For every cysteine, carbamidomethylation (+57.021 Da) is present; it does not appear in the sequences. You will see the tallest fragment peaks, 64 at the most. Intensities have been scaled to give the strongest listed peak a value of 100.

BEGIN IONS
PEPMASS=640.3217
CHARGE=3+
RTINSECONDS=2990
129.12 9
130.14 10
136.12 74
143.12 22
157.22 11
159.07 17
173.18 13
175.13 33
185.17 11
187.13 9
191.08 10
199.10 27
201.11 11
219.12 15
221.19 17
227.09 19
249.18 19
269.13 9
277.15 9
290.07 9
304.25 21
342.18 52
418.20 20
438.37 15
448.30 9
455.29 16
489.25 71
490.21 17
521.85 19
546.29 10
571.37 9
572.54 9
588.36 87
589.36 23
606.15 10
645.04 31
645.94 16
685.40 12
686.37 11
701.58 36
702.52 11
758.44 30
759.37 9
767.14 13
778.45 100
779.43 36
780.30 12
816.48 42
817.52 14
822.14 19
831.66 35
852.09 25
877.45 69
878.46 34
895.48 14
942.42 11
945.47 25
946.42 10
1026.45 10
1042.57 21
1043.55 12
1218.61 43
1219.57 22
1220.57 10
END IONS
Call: YLTREDVPEDIVANER (very strong, 99%)
Modifications: none
Calculated monoisotopic mass: 1917.9432 Da
Error: +0.0 ppm
Share of listed intensity explained: 58%
Bonds covered: 11 of 15
Protein: Elongation factor Ts (tsf, A0QVB9)
Precursor neutral mass: 1917.943 Da
Peaks accounted for: 136.12 [immonium Y], 175.13 [y1], 249.18 [a2], 277.15 [b2], 304.25 [y2], 418.20 [y3], 489.25 [y4], 490.21 [y4 iso1], 521.85 [y9++], 571.37 [y10++ or y5-NH3], 588.36 [y5], 589.36 [y5 iso1], 701.58 [y6], 702.52 [y6 iso1], 778.45 [b6], 779.43 [b6 iso1], 816.48 [y7], 817.52 [y7 iso1], 822.14 [y14++], 877.45 [b7], 945.47 [y8], 946.42 [y8 iso1], 1042.57 [y9], 1043.55 [y9 iso1], 1218.61 [b10], 1219.57 [b10 iso1]

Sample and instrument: Sample source (organism): Mycolicibacterium smegmatis. Sample details: material: whole cells; medium: Middlebrook 7H9; time: mid-exponential phase (OD600 0.8); genotype: wild type. Cleavage enzyme: trypsin. Analysis was carried out on Orbitrap Fusion. The fragment scans are low resolution (about ±0.5 m/z).